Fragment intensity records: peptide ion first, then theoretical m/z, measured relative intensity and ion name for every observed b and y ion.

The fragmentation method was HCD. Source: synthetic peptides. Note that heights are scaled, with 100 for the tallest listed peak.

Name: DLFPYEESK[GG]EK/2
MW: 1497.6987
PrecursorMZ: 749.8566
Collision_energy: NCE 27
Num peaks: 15
147.113 1 y1
229.118 34 b2
376.187 8 b3
473.239 1 b4
513.741 2 y7++
518.293 2 y3
562.267 100 y8++
605.325 6 y4
635.801 43 y9++
636.303 18 b5
734.368 8 y5
863.411 13 y6
1026.474 13 y7
1123.527 87 y8
1270.595 5 y9

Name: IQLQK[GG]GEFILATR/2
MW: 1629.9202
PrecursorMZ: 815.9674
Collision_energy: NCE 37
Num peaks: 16
175.119 17 y1
242.150 68 b2
276.167 11 y2
347.204 19 y3
355.234 11 b3
460.288 22 y4
573.372 11 y5
574.825 2 y9++
586.327 1 b9++
678.388 2 b11++
720.440 28 y6
849.483 15 y7
906.504 100 y8
1148.642 45 y9
1276.701 24 y10
1389.785 31 y11

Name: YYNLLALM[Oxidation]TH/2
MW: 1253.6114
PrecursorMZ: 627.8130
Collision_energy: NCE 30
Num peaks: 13
156.077 22 y1
257.124 30 y2
327.134 63 b2
404.160 33 y3
441.177 85 b3
517.244 42 y4
554.261 21 b4
588.281 100 y5
667.345 7 b5
701.365 88 y6
814.449 27 y7
928.492 57 y8
1091.555 10 y9

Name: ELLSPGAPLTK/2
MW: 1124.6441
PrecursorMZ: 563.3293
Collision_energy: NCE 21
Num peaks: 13
147.113 24 y1
243.134 49 b2
342.208 29 y7++
356.218 22 b3
385.724 14 y8++
442.266 4 y9++
443.250 27 b4
458.297 14 y4
586.356 6 y6
668.361 2 b7
683.409 100 y7
770.441 53 y8
883.525 33 y9